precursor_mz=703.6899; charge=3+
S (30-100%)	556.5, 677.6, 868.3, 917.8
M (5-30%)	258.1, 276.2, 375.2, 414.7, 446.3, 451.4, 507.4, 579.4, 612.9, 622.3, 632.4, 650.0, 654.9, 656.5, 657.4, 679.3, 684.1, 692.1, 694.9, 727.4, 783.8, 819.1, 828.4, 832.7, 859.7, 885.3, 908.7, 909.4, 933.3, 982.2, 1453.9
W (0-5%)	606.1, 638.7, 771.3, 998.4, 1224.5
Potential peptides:
  (tmtpro)-AAQAS(ph)LNALNDPIAVEQ (99%)
Modifications: a TMTpro tag on the N-terminus and phosphorylation on S5; Formula: C81[13C]7H147N22[15N]2O33P; Calculated monoisotopic mass: 2108.0476 Da; Mass error: +0.1 ppm; Bond coverage: 7 of 16; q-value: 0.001; From protein: Utrophin (Utrn, E9Q6R7); Location: 929-945; Organism: Mus musculus; Residues whose order the peaks leave open: A1-A8, N10-D11, P12-I13
Peak annotations: 258.1 [y2-H2O], 276.2 [y2], 375.2 [y3], 446.3 [y4], 507.4 [b8-H3PO4^2+], 556.5 [b8^2+], 612.9 [b9^2+], 656.5 [y6], 727.4 [b11^2+], 783.8 [b13-H3PO4^2+], 819.1 [b14-H3PO4^2+], 832.7 [b13^2+], 868.3 [b14^2+], 885.3 [y8], 917.8 [b15^2+], 933.3 [b16-H3PO4^2+], 982.2 [b16^2+], 1453.9 [b11]

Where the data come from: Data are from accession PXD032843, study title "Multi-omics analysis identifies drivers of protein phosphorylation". The specimen is from Mus musculus. Conditions of this sample: strain: Collaborative Cross strains (mixed in multiplex); material: kidney; treatment: fasted 6 hours; extract: Fe-NTA phosphopeptide enrichment; multiplexed samples: male and female mice of 58 Collaborative Cross strains plus pooled reference. Protein cleavage by Lys-C. Note that fragmentation was by CID. MS2 resolution: low (0.5 m/z tolerance).